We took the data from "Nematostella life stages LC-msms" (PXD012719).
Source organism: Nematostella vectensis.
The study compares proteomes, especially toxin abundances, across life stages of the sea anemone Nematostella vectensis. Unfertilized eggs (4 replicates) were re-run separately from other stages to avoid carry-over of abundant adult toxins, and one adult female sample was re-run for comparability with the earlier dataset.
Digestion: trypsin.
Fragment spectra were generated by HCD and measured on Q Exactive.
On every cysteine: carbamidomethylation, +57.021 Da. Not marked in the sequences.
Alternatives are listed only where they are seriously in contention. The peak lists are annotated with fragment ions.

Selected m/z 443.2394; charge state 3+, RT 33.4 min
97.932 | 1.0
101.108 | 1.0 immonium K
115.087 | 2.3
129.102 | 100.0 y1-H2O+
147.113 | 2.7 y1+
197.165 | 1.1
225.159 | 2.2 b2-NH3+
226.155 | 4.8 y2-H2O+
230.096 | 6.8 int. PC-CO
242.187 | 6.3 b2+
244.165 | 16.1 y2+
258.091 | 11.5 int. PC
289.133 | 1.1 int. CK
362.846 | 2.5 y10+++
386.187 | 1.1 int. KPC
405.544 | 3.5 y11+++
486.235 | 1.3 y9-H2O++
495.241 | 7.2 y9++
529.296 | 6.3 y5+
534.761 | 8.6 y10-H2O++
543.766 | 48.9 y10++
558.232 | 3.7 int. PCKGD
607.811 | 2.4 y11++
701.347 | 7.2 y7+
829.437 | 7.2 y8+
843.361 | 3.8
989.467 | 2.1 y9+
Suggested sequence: LKPCKGDSPTPK, 0.99
Modifications: only the fixed ones
Elemental formula: C57H98N16O18S
Monoisotopic mass: 1326.6966 Da
Precursor error: -0.2 ppm
Intensity explained: 97%
Cleavages seen: 8 of 11
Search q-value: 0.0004
Protein: Peptidase C1A papain C-terminal domain-containing protein (NEMVEDRAFT_v1g191860, A7SNX0)
Species: Nematostella vectensis
Observed mass: 1326.696 Da